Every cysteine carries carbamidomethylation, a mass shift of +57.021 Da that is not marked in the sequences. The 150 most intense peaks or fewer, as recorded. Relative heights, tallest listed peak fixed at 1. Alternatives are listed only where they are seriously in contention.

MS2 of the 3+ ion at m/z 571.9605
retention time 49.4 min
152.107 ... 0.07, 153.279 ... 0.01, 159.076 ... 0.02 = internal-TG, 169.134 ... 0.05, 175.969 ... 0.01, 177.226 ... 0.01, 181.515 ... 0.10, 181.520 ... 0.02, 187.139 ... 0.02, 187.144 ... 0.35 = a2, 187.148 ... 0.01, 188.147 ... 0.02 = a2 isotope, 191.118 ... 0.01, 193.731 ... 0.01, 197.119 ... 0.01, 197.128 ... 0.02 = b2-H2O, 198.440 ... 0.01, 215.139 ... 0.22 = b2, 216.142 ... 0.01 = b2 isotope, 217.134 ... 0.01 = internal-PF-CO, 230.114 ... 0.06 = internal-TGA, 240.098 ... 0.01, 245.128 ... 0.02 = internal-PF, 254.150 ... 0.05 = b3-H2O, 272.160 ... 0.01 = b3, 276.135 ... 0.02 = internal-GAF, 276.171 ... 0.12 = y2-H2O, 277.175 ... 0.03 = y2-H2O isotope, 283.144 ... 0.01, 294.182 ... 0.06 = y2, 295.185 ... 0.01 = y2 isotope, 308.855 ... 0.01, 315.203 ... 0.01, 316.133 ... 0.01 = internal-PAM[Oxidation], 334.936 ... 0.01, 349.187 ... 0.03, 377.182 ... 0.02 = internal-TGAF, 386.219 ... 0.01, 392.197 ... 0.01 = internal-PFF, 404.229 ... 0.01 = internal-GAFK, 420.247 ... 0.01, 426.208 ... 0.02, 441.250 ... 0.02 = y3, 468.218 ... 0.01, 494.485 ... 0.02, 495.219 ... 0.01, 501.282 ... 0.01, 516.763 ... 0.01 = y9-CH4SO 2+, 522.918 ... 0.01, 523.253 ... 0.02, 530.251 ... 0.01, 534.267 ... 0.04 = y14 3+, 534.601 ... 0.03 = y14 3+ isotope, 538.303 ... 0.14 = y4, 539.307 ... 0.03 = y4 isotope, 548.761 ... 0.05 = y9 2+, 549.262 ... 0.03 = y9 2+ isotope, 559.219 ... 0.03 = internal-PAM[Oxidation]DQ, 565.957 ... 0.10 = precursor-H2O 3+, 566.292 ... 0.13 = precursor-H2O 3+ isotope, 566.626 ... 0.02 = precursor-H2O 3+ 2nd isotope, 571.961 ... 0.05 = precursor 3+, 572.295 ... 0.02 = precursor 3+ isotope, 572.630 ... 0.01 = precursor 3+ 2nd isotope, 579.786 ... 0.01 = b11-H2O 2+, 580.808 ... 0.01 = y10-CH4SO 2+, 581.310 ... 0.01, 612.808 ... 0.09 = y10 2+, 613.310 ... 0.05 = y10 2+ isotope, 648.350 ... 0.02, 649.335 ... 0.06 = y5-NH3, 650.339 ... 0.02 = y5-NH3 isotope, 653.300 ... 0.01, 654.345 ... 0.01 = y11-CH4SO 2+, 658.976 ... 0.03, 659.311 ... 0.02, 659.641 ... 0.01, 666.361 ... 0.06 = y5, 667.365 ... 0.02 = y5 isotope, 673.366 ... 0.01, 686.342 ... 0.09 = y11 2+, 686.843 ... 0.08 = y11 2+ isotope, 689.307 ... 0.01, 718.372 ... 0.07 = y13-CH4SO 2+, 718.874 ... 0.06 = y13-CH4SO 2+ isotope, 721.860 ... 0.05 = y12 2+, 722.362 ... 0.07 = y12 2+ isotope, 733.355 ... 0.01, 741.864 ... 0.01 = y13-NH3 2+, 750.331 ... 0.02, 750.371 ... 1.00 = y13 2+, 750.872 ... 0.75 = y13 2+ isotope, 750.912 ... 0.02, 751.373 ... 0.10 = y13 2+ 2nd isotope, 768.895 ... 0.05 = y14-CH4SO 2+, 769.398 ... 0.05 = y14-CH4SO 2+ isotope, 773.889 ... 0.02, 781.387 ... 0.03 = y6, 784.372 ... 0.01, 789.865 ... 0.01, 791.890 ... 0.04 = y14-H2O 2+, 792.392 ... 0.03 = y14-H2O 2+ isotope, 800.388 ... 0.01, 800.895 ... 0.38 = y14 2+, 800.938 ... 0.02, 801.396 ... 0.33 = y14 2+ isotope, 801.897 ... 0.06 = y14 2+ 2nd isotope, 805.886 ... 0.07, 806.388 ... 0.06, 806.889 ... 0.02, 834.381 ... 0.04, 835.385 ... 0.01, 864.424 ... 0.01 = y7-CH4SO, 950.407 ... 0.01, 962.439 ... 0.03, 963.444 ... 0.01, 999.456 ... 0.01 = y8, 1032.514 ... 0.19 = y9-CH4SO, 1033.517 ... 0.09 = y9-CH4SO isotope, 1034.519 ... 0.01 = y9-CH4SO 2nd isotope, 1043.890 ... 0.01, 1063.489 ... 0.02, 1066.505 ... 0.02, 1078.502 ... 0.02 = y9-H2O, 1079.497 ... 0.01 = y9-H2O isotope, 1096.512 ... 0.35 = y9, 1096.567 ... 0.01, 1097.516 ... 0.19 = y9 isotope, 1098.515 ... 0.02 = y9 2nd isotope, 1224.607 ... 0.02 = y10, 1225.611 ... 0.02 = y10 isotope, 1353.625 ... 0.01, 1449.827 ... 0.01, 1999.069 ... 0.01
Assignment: LTGAFKPAM[Oxidation]DQPFFK, probability 0.99
Mods: oxidation on M9
Chemical formula: C81H120N18O21S
Calculated mass: 1712.8596 Da
Precursor mass error: +0.0 ppm
Matched intensity: 85%
Bonds covered: 12 of 14
Protein's organism: Chlamydomonas reinhardtii
Observed mass: 1712.860 Da
Stretches of unproven order: A8-M9, F14-K15

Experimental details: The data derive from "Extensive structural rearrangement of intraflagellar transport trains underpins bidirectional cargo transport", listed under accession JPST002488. The sample derives from Chlamydomonas reinhardtii. Sample conditions: strain: CC-4422 (dhc1b-3, mt+); genotype: dhc1b-3 temperature-sensitive dynein-2 heavy chain mutant; material: cilia; treatment: 34 °C for 10 hours, in situ DSSO cross-linking; medium: Tris-acetate-phosphate (TAP); extract: DSSO cross-linked peptides, size exclusion chromatography fraction; fraction: SEC C4. Digested with trypsin. The spectra were recorded on Orbitrap Eclipse.